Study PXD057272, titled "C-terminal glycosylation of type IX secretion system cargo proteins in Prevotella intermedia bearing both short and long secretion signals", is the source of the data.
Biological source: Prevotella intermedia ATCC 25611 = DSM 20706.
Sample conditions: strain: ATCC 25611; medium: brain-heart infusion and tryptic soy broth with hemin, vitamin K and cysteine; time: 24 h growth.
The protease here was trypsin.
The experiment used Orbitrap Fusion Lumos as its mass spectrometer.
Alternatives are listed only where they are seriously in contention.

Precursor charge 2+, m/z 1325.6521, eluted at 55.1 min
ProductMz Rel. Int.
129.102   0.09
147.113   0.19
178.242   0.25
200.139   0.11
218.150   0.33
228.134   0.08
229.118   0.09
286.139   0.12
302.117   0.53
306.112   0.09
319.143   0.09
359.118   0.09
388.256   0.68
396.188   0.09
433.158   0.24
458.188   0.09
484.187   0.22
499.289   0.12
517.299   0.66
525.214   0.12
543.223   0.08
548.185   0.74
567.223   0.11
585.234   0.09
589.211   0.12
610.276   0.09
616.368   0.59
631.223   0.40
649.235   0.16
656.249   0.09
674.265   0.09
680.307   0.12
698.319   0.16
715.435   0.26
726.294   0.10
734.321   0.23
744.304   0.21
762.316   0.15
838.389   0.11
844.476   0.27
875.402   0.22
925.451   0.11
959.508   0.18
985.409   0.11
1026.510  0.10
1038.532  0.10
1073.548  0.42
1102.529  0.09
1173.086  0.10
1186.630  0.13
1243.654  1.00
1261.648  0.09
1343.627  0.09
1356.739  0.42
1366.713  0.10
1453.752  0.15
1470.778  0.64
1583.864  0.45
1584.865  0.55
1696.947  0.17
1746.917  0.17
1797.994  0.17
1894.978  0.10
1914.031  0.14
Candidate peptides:
  ASM[Oxidation]PGM[Oxidation]MDTILNLGLNDEVVEGLAK (0.75)
  ASM[Oxidation]PGMM[Oxidation]DTILNLGLNDEVVEGLAK (0.10)
Peak annotations under the best match:
| m/z | ion |
|---|---|
| 147.113 | y1 |
| 218.150 | y2 |
| 388.256 | y4 |
| 517.299 | y5 |
| 616.368 | y6 |
| 715.435 | y7 |
| 844.476 | y8 |
| 959.508 | y9 |
| 1073.548 | y10 |
| 1186.630 | y11 |
| 1243.654 | y12 |
| 1356.739 | y13 |
| 1470.778 | y14 |
| 1583.864 | y15 |
| 1696.947 | y16 |
| 1797.994 | y17 |
| 1173.086 | y22(2+) |
| 306.112 | b3 |
| 129.102 | y1-H2O |
| 200.139 | y2-H2O |
| 499.289 | y5-H2O |
| 1453.752 | y14-NH3 |
| 396.188 | b5-CH4SO |
| 543.223 | b6-CH4SO |
| 589.211 | b6-H2O |
| 674.265 | b7-CH4SO |
| 1343.627 | b13-CH4SO |
| 228.134 | internal LN |
| 229.118 | internal EV |
| 286.139 | internal VEG |
| 302.117 | internal M[Oxidation]PG |
| 359.118 | internal NDE |
| 433.158 | internal PGM[Oxidation]M |
| 458.188 | internal NDEV |
| 548.185 | internal PGM[Oxidation]MD |
| 649.235 | internal PGM[Oxidation]MDT |
| 1584.865 | y15 M+1 |